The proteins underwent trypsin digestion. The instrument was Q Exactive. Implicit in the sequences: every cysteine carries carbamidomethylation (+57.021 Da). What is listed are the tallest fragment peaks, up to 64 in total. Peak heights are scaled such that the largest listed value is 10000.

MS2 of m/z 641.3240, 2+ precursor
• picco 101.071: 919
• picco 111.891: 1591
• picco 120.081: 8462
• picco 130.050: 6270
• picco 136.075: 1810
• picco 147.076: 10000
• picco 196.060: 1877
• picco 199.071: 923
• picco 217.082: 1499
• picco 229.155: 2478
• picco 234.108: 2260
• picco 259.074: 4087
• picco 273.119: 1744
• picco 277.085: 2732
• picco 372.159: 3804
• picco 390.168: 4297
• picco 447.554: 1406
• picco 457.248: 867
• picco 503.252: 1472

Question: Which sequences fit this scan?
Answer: EM(+15.99)LIILDFGSQ (very high, 99%)

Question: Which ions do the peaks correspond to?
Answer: 101.071 is immonium Q, 120.081 is immonium F, 130.050 is y1-NH3, 147.076 is y1, 217.082 is y2-NH3, 234.108 is y2, 259.074 is b2-H2O, 273.119 is y3-H2O, 277.085 is b2, 372.159 is b3-H2O, 390.168 is b3, 503.252 is b4

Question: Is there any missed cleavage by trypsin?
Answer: No, none.

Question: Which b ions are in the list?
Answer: b2, b3 and b4.